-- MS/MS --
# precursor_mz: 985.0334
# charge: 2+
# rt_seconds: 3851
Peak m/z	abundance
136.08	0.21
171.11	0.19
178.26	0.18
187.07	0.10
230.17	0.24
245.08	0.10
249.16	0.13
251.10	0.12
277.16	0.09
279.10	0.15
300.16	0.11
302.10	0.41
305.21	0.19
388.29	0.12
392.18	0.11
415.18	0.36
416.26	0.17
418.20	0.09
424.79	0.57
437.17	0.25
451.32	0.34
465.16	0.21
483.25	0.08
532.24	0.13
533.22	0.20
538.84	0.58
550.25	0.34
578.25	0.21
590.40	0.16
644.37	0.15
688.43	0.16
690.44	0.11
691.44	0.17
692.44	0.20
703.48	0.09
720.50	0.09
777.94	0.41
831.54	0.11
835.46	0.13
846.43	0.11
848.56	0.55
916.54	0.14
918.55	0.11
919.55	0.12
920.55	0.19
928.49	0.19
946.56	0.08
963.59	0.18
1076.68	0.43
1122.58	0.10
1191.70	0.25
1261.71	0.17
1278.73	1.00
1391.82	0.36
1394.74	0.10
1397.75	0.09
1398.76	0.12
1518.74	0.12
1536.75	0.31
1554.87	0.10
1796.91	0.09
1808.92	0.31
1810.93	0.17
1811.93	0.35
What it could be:
- IGEDYISDLDQLRK(+304.21) | 99%
Chemical formula: C80[13C]7H142N20[15N]2O29 | Calculated monoisotopic mass: 1968.0489 Da | Precursor mass error: +1.7 ppm | Explained intensity: 58% | Bonds covered: 12 of 13 | From protein: Glycogen phosphorylase, muscle form (Pygm, Q9WUB3) | Location: 508-521 | Precursor neutral mass: 1968.052 Da | Order taken from the database: L12-R13
Fragment matches: 1278.73 y8, 848.56 y4, 1076.68 y6, 302.10 GED internal, 777.94 y10^2+, 415.18 b4, 1391.82 y9, 451.32 y1, 550.25 a5, 1191.70 y7, 465.16 GEDY internal, 578.25 b5, 136.08 imm(Y), 928.49 y13^2+, 305.21 whole tag, 171.11 b2, 963.59 y5, 1261.71 y8-17, 590.40 y2-17, 279.10 DY internal, 249.16 YI-28 internal, 835.46 y11^2+, 1518.74 b13, 251.10 DY-28 internal, 831.54 y4-17, 300.16 b3, 392.18 DYI internal, 245.08 ED internal, 1554.87 y10, 187.07 GE internal, 277.16 YI internal, 703.48 y3-17, 720.50 y3, 946.56 y5-17

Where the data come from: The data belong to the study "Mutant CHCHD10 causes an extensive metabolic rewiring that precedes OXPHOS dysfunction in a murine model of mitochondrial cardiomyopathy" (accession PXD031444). This one is from Mus musculus. Proteolysis: trypsin. These are HCD spectra acquired on Orbitrap Fusion Lumos.